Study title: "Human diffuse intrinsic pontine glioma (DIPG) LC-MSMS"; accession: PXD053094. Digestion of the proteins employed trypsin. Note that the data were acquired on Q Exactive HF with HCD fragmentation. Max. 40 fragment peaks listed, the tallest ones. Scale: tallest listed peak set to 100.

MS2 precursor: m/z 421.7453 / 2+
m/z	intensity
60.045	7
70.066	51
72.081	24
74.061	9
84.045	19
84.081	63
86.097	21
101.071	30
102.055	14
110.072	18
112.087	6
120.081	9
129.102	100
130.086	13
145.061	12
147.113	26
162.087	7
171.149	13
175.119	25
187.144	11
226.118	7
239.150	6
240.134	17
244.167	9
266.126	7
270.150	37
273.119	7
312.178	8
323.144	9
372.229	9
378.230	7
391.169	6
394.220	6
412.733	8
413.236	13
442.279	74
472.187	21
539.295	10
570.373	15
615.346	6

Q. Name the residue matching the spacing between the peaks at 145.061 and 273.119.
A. The interval measures 128.058 and matches glutamine (Q), residue mass 128.059.

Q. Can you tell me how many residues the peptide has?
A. 8 residues in total.

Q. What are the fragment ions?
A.
ion	m/z
y1	175.119
y4	442.279
y5	570.373
y7 2+	378.230
b2	145.061
b3	273.119
a1	60.045
precursor-NH3 2+	413.236
P immonium	70.066
Q-NH3 immonium	84.045
K-NH3 immonium	84.081
L/I immonium	86.097
Q immonium	101.071
R-NH3 immonium	112.087

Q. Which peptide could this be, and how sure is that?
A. SGQKPGLR - 0.99

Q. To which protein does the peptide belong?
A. Vitamin K-dependent gamma-carboxylase (GGCX, P38435), residues 352 to 359.